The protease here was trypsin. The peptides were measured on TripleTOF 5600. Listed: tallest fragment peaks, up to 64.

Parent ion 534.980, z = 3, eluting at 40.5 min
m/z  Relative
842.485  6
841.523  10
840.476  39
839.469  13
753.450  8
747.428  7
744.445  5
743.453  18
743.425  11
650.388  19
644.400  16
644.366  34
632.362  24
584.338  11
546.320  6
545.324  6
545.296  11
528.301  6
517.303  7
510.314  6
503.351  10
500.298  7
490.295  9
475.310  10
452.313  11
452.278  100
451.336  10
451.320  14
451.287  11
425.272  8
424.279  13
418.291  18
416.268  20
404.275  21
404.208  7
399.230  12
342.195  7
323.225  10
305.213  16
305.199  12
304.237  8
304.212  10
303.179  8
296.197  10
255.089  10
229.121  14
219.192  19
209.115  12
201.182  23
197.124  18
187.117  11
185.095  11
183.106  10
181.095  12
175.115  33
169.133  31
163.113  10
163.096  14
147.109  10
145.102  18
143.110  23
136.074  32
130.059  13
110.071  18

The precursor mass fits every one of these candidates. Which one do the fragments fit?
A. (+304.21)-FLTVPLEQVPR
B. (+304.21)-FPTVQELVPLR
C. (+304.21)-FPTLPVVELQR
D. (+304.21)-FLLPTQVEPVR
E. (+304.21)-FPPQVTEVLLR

Best fit: C

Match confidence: high
Fragment annotation:
ion	m/z
b1+	452.278
y7+	840.476
y5+	644.366
y1+	175.115
b3-H2O+	632.362
y3+	416.268
b3+	650.388
y6+	743.453
tag ion	305.213
a1+	424.279
y3-NH3+	399.230
y4+	545.296
internal PVV	296.197
y2+	303.179
internal VEL	342.195
b5-H2O+	842.485
y6+ 13C	744.445